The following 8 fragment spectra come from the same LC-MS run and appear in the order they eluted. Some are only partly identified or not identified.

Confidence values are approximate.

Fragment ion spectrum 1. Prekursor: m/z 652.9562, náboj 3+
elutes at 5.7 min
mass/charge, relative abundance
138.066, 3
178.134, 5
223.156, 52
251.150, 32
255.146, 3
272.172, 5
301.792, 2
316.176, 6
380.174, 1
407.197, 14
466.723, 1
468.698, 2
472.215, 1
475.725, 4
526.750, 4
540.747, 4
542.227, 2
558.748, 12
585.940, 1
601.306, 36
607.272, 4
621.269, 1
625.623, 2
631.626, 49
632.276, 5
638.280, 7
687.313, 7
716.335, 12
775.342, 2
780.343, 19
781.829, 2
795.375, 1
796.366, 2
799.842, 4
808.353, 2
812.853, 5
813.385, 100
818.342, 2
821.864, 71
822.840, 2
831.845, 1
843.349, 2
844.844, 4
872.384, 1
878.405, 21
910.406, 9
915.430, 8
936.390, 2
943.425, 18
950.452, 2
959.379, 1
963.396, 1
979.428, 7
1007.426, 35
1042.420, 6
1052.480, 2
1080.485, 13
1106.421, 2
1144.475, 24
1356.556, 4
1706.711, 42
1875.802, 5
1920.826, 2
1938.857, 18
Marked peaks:
y(2) +PR: 272.172
y(6): 601.306
y(7) +D: 716.335
y(8) +P: 813.385
y(8)++: 407.197
y(9) +H: 950.452
y(9)++: 475.725
y(16)++: 780.343
y(17) +M[+15.9949]: 1706.711
y(18)++ +I: 910.406
y(18)+++: 607.272
b(2) +HI: 251.150
b(9): 936.390
b(9)++: 468.698
b(10) +A: 1007.426
b(11) +H: 1144.475
b(12)++ +P: 621.269
b(13) +D: 1356.556
b(17)++: 843.349
y(2)-NH3: 255.146
y(8)-H2O: 795.375
y(8)-NH3: 796.366
y(9)-H2O++: 466.723
y(17)-H2O++: 844.844
y(18)-CH4SO++: 878.405
b(3)-H2O: 380.174
b(9)-CH4SO: 872.384
b(10)-CH4SO: 943.425
b(11)-CH4SO: 1080.485
a(2): 223.156
a(10): 979.428
precursor-CH4SO+++: 631.626
Ranking:
  HIM[+15.9949]GEATSAAHPDGSANPR + a sodium ion in place of a proton (+21.982 Da) (site open) (confidence 90%)
Protein's organism: Sordaria macrospora

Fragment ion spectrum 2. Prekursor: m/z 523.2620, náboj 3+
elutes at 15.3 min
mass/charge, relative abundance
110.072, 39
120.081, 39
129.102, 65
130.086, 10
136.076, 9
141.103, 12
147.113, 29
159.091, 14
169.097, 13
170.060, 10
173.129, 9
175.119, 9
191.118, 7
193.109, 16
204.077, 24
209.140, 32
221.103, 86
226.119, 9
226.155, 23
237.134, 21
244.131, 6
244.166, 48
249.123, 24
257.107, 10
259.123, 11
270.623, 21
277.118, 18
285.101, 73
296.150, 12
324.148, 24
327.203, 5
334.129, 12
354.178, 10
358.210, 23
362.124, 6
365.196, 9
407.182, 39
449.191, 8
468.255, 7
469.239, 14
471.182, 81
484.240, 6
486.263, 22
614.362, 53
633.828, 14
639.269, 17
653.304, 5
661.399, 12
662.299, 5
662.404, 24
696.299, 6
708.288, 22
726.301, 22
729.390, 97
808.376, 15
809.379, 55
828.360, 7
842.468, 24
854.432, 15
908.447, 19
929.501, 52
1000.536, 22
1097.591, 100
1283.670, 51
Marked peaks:
y(1) +K: 147.113
y(2) +P: 244.166
y(3) +N: 358.210
y(4) +Q: 486.263
y(5) +K: 614.362
y(6) +D: 729.390
y(6)++: 365.196
y(7) +L: 842.468
y(8) +S: 929.501
y(9) +A: 1000.536
y(10) +P: 1097.591
y(11) +W: 1283.670
b(2) +M[+15.9949]H: 285.101
b(3) +W: 471.182
b(5) +PA: 639.269
b(6) +S: 726.301
y(1)-H2O: 129.102
y(1)-NH3: 130.086
y(2)-H2O: 226.155
y(4)-H2O: 468.255
y(4)-NH3: 469.239
y(11)-NH3++: 633.828
b(2)-CH4SO: 221.103
b(3)-CH4SO: 407.182
b(6)-CH4SO: 662.299
b(6)-H2O: 708.288
a(2): 257.107
int. PA-CO: 141.103
int. PA: 169.097
int. PASLD: 484.240
immonium H: 110.072
immonium W: 159.091
Ranking:
  M[+15.9949]HWPASLDKQNPK (confidence 95%)
Formula: C69H106N20O20S | Protein's organism: Sordaria macrospora

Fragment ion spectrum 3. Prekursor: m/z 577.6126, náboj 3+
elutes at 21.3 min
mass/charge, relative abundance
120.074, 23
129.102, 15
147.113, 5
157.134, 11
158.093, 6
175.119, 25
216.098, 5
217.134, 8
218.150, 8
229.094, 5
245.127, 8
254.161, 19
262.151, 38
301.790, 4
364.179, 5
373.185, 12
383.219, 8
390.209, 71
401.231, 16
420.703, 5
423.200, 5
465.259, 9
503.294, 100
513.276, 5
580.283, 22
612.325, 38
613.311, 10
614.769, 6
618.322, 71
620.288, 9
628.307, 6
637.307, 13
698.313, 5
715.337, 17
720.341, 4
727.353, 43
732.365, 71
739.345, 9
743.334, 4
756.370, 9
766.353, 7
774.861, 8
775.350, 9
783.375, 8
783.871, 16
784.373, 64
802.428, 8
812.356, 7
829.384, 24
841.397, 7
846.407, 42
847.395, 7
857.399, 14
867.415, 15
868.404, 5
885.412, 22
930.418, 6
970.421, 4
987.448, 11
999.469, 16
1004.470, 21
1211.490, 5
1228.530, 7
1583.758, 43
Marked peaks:
y(1) +R: 175.119
y(2) +S: 262.151
y(3) +Q: 390.209
y(4) +L: 503.294
y(5) +D: 618.322
y(6) +N: 732.365
y(7) +N: 846.407
y(9) +GT: 1004.470
y(14): 1583.758
b(2) +FP: 245.127
b(3) +R: 401.231
b(5) +PN: 612.325
b(6) +N[+0.9840]: 727.353
b(6)++: 364.179
b(7) +G: 784.373
b(9) +TN: 999.469
b(11) +ND: 1228.530
b(11)++: 614.769
y(1)-NH3: 158.093
y(3)-NH3: 373.185
y(6)-NH3: 715.337
y(7)-NH3: 829.384
y(9)-NH3: 987.448
y(14)-H2O++: 783.375
y(14)-NH3++: 783.871
b(3)-H2O: 383.219
b(8)-H2O: 867.415
b(8)-NH3: 868.404
a(2): 217.134
int. TN: 216.098
int. NN: 229.094
int. PR: 254.161
int. PRPN: 465.259
int. PRPNN[+0.9840]: 580.283
int. PRPNN[+0.9840]G: 637.307
Ranking:
  FPRPNN[+0.9840]GTNNDLQSR (confidence 90%)
  FPRPN[+0.9840]NGTNNDLQSR (confidence 5%)
The peaks do not settle the modification site.
Formula: C71H111N25O26 | Protein's organism: Sordaria macrospora

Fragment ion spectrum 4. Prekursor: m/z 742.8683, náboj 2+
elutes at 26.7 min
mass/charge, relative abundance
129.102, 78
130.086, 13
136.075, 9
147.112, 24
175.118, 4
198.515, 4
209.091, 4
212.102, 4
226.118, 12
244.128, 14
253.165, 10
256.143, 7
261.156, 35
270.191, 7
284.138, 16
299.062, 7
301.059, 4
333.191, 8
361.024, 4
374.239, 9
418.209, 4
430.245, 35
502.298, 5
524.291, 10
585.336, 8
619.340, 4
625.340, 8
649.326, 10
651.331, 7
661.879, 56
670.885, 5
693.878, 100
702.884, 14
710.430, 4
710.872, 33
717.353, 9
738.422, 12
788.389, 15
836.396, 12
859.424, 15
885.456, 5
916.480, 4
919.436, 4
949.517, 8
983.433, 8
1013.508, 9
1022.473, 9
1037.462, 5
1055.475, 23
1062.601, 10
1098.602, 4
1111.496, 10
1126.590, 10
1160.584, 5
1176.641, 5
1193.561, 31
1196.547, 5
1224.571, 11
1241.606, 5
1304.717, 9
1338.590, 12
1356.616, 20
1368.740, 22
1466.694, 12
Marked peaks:
y(1) +K: 147.112
y(2) +N: 261.156
y(3) +L: 374.239
y(4) +Q: 502.298
y(5) +M[+15.9949]: 649.326
b(2) +IR: 270.191
b(7): 836.396
b(8) +M[+15.9949]: 983.433
b(9) +Q: 1111.496
b(10) +L: 1224.571
y(1)-H2O: 129.102
y(1)-NH3: 130.086
y(2)-NH3: 244.128
y(5)-CH4SO: 585.336
b(2)-NH3: 253.165
b(5)-H3PO4: 524.291
b(6)-H3PO4: 625.340
b(7)-H3PO4: 738.422
b(8)-H3PO4: 885.456
b(8)-CH4SO: 919.436
b(9)-H3PO4: 1013.508
b(10)-H3PO4: 1126.590
b(10)-CH4SO: 1160.584
precursor-H3PO4++: 693.878
Ranking:
  IRANS[+79.9663]TIM[+15.9949]QLNK (confidence 90%)
  IRANST[+79.9663]IM[+15.9949]QLNK (confidence 10%)
The peaks do not settle the modification site.
Formula: C58H106N19O22PS | Protein's organism: Sordaria macrospora

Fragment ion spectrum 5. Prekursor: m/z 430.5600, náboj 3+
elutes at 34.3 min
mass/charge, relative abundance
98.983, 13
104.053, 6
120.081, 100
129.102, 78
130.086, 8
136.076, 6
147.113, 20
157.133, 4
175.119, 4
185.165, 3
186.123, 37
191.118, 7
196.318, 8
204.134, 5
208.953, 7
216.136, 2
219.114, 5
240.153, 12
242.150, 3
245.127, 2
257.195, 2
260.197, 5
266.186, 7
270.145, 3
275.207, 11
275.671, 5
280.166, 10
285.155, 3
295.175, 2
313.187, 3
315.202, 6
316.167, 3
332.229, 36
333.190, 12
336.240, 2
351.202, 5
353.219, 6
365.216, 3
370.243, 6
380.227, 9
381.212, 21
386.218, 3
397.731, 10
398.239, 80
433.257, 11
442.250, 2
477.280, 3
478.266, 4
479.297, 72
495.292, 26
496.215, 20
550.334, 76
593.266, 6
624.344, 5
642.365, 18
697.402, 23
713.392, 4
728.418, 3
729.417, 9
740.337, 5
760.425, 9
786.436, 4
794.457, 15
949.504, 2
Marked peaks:
y(1) +K: 147.113
y(2) +K: 275.207
y(3) +G: 332.229
y(4) +F: 479.297
y(4)++: 240.153
y(5) +A: 550.334
y(5)++: 275.671
y(6) +F: 697.402
y(7) +P: 794.457
y(7)++: 397.731
b(2) +KS: 216.136
b(4) +S[+79.9663]L: 496.215
b(5) +P: 593.266
b(6) +F: 740.337
y(1)-H2O: 129.102
y(1)-NH3: 130.086
y(2)-H2O: 257.195
y(3)-NH3: 315.202
b(3)-H3PO4: 285.155
b(4)-H3PO4: 398.239
b(5)-H3PO4: 495.292
b(6)-H3PO4: 642.365
b(7)-H3PO4: 713.392
int. GK: 186.123
int. FA-CO: 191.118
int. FA: 219.114
int. PF: 245.127
int. PFA: 316.167
int. FGK: 333.190
immonium F: 120.081
Ranking:
  KSS[+79.9663]LPFAFGKK (confidence 70%)
  KS[+79.9663]SLPFAFGKK (confidence 25%)
The peaks do not settle the modification site.
Protein's organism: Sordaria macrospora

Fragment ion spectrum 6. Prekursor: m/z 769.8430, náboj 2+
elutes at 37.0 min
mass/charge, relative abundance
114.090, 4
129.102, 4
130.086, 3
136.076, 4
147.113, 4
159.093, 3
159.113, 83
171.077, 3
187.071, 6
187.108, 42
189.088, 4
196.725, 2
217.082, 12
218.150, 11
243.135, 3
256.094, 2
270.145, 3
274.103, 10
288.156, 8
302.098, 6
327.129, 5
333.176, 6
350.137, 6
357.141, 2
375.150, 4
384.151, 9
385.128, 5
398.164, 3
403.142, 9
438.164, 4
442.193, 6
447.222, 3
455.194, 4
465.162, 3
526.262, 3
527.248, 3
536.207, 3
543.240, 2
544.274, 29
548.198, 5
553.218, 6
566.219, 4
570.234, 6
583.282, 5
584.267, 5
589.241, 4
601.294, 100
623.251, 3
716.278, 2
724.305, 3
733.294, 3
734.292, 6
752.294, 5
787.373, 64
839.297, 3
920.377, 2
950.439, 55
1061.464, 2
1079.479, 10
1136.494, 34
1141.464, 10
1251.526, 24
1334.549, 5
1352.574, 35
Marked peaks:
y(1) +K: 147.113
y(2) +A: 218.150
y(3) +D: 333.176
y(4) +N: 447.222
y(5) +P: 544.274
y(6) +G: 601.294
y(7) +W: 787.373
y(8) +Y: 950.439
y(9) +E: 1079.479
y(10) +G: 1136.494
y(11) +D: 1251.526
y(12) +T: 1352.574
b(2) +SV: 187.108
b(3) +T: 288.156
b(6) +DGE: 589.241
y(1)-H2O: 129.102
y(1)-NH3: 130.086
y(5)-H2O: 526.262
y(5)-NH3: 527.248
y(6)-H2O: 583.282
y(6)-NH3: 584.267
y(9)-H2O: 1061.464
b(3)-H2O: 270.145
b(5)-H2O: 442.193
b(7)-H2O: 734.292
b(8)-H2O: 920.377
a(2): 159.113
int. GE: 187.071
int. TD-CO: 189.088
int. TD: 217.082
int. TDG-H2O: 256.094
int. TDG: 274.103
int. DGE: 302.098
int. PND: 327.129
int. GEY: 350.137
int. GPND: 384.151
int. PNDA: 398.164
int. DGEY: 465.162
immonium Y: 136.076
immonium W: 159.093
Ranking:
  SVTDGEYWGPNDAK (confidence 99%)
Formula: C67H95N17O25

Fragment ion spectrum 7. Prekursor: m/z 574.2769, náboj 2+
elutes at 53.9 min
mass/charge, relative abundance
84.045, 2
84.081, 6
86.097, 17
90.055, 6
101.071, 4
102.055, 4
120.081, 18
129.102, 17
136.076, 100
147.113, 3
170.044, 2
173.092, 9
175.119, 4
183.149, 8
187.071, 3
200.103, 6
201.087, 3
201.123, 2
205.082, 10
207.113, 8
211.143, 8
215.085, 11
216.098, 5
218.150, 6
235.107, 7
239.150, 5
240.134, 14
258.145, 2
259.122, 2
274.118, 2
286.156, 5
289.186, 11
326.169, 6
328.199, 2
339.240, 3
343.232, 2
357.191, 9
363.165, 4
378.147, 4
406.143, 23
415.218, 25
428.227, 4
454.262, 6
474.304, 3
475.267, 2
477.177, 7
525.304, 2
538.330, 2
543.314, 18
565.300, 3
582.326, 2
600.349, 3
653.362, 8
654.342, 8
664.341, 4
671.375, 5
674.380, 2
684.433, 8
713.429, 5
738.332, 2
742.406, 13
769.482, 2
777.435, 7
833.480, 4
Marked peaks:
y(1) +A: 90.055
y(2) +D: 205.082
y(4) +PL: 415.218
y(5) +K: 543.314
y(6) +Q: 671.375
y(7) +A: 742.406
b(3) +C[+39.9949]VY: 406.143
b(4) +A: 477.177
y(2)-H2O: 187.071
y(5)-H2O: 525.304
y(6)-H2O: 653.362
y(6)-NH3: 654.342
a(2): 215.085
a(3): 378.147
int. PL-CO: 183.149
int. AQ: 200.103
int. YA-CO: 207.113
int. PL: 211.143
int. YA: 235.107
int. PLD: 326.169
int. AQK: 328.199
int. KPL: 339.240
int. YAQ: 363.165
immonium Q-NH3: 84.045
immonium K-NH3: 84.081
immonium L/I: 86.097
immonium Q: 101.071
immonium Y: 136.076
Ranking:
  C[+39.9949]VYAQKPLDA (confidence 70%)

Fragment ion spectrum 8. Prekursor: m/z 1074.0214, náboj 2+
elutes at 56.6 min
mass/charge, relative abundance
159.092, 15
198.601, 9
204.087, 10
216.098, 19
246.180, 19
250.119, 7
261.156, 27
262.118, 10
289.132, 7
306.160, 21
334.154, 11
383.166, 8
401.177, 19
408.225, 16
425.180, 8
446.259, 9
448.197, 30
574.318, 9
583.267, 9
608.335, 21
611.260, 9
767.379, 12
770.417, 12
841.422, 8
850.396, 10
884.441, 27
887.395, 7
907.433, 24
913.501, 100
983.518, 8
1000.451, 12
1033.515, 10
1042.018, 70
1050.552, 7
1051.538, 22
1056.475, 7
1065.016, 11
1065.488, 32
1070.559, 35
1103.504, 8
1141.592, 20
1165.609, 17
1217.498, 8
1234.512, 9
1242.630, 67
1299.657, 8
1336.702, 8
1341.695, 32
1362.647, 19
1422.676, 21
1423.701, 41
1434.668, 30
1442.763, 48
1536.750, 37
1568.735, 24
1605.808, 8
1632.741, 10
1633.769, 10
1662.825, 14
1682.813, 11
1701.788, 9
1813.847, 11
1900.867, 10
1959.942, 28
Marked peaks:
y(2) +VK: 246.180
y(4) +AE: 446.259
y(5) +Q: 574.318
y(8) +PEI: 913.501
y(9) +H: 1050.552
y(13): 1536.750
y(15) +NY: 1813.847
y(15)++: 907.433
b(2) +WF: 334.154
b(3) +N: 448.197
b(4) +Y: 611.260
b(9): 1234.512
a(2): 306.160
a(4): 583.267
precursor-NH3++: 1065.488
int. FNY: 425.180
immonium W: 159.092
Ranking:
  WFNYIEEN[+0.9840]HPEIQAEVK (confidence 60%)
  WFNYIEENHPEIQAEVK selected as M+1 (confidence 30%)
The 1 Da shift has two readings: isotope or deamidation.
Protein's organism: Sordaria macrospora

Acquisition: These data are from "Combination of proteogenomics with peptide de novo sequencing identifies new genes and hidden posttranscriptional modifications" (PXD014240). Species sampled: Sordaria macrospora. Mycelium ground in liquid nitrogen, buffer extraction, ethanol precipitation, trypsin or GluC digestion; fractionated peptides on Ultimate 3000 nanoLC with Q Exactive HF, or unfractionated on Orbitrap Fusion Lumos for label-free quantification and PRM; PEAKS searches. Experimental condition: strain: R19027 (wild type); genotype: wild type; genome: PRJNA391581; material: mycelium; time: 7 days; medium: BMM liquid medium; method: trypsin digestion, pH 8. The proteins had been digested by trypsin.